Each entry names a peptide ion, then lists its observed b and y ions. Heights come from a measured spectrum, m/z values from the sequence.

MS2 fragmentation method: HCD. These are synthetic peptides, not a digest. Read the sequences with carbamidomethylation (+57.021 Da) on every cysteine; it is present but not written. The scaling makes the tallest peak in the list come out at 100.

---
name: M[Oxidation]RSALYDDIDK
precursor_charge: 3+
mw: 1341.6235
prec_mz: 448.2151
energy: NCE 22
MZ: [147.113,231.610,262.140,288.152,303.142,369.684,375.224,384.674,391.176,427.197,441.216,462.213,490.251,575.297,598.301,605.278,738.360,768.341,881.425,968.414]
intensity: [5,6,9,7,2,5,10,36,2,2,5,86,20,100,2,78,5,83,3,1]
ann: ["y1","b4²⁺","y2","b5²⁺","y5²⁺","b6²⁺","y3","y6²⁺","b3","b7²⁺","y7²⁺","b4","y4","b5","y10²⁺","y5","b6","y6","y7","b8"]

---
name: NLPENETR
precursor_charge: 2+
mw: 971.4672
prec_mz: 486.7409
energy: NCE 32
MZ: [175.119,228.134,276.167,325.187,373.177,405.209,429.719,519.252,648.295,745.348]
intensity: [3,8,7,1,48,1,1,14,12,100]
ann: ["y1","b2","y2","b3","y6²⁺","y3","y7²⁺","y4","y5","y6"]

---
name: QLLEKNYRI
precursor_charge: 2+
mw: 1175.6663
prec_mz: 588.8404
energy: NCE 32
MZ: [132.102,242.150,288.203,347.206,355.234,411.727,451.266,468.269,523.293,524.811,565.309,693.404,822.447,935.531,1048.615]
intensity: [3,28,7,9,11,12,9,25,43,13,39,55,76,100,7]
ann: ["y1","b2","y2","y5²⁺","b3","y6²⁺","y3","y7²⁺","b8²⁺","y8²⁺","y4","y5","y6","y7","y8"]

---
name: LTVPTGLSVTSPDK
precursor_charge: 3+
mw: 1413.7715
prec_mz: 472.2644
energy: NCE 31
MZ: [147.113,215.139,262.140,359.193,446.225,452.243,547.272,569.329,600.827,646.341,682.413,733.373,769.445,846.457,903.478,1004.526,1101.579]
intensity: [31,100,20,74,32,26,86,43,17,34,8,72,7,3,25,21,10]
ann: ["y1","b2","y2","y3","y4","y9²⁺","y5","b6","y12²⁺","y6","b7","y7","b8","y8","y9","y10","y11"]

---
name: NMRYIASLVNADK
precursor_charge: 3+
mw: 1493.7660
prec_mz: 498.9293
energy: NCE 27
MZ: [147.113,246.091,262.140,273.648,283.131,330.190,333.177,339.673,373.706,375.192,402.192,409.224,418.708,447.220,475.250,546.288,547.298,565.255,617.324,625.349,659.372,678.339,690.869,746.404,749.376,817.441,836.408,949.492]
intensity: [9,1,10,8,6,8,10,5,5,4,7,1,4,53,2,100,24,33,4,14,36,37,10,70,30,35,30,16]
ann: ["y1","b2","y2","y5²⁺","b4²⁺","y6²⁺","y3","b5²⁺","y7²⁺","b6²⁺","b3","y8²⁺","b7²⁺","y4","b8²⁺","y5","y10²⁺","b4","b11²⁺","y11²⁺","y6","b5","y12²⁺","y7","b6","y8","b7","b8"]

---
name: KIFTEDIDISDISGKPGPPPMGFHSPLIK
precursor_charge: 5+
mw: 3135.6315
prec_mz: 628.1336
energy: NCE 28
MZ: [147.113,187.144,242.186,260.197,310.176,389.255,421.250,470.334,481.745,490.302,492.267,515.281,553.973,557.366,563.807,581.803,582.984,612.334,619.345,620.678,639.317,659.021,660.860,688.031,689.371,694.425,695.859,725.726,734.372,737.897,767.885,830.456,847.456,873.972,930.514,962.483,988.027,1029.555,1031.543,1075.567,1126.608,1223.661,1277.626]
intensity: [47,18,9,16,5,10,5,14,8,8,15,8,9,13,7,13,35,28,36,26,13,27,46,51,19,11,6,9,87,100,8,29,27,77,18,98,8,7,15,9,16,12,8]
ann: ["y1","y3²⁺","b2","y2","b5²⁺","b3","y7²⁺","y4","b8²⁺","b4","y14³⁺","y9²⁺","y16³⁺","y5","y10²⁺","b10²⁺","y17³⁺","y11²⁺","b5","y18³⁺","b11²⁺","y19³⁺","y12²⁺","y20³⁺","y13²⁺","y6","b12²⁺","y21³⁺","b6","y14²⁺","b14²⁺","y16²⁺","b7","y17²⁺","y18²⁺","b8","y19²⁺","y9","y20²⁺","b9","y10","y11","b11"]